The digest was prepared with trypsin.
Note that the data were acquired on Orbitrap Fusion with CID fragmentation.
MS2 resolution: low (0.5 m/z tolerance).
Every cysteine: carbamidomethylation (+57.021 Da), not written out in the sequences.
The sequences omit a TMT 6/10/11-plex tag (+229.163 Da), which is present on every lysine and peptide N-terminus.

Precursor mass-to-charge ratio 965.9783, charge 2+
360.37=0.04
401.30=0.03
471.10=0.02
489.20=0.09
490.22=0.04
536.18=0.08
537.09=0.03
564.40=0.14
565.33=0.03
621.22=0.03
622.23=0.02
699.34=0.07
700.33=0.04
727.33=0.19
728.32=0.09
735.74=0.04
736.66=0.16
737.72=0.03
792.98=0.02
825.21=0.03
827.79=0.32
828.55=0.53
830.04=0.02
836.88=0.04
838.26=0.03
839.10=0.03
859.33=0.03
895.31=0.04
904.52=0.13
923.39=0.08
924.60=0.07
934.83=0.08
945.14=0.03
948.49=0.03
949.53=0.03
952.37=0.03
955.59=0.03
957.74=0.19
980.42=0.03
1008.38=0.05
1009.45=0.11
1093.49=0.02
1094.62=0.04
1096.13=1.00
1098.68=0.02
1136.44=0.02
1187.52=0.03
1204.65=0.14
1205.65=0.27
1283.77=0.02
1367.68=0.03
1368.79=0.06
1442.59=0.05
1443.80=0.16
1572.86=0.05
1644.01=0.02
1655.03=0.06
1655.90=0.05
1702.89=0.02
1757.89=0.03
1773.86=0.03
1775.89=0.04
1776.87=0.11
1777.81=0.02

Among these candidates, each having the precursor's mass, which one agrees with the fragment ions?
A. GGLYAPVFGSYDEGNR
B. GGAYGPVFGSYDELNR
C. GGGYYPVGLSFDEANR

Which one? C, GGGYYPVGLSFDEANR.

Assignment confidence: almost certain, 99%
Fragment matches: y3 360.37 | b3 401.30 | y4-H2O 471.10 | y4 489.20 | a4 536.18 | b4 564.40 | b4 13C 565.33 | a5 699.34 | b5 727.33 | b5 13C 728.32 | y7 838.26 | a7 895.31 | b7 923.39 | b8 980.42 | y9 1008.38 | b9 1093.49 | y11-NH3 1187.52 | y11 1204.65 | y12 1367.68 | b12 1442.59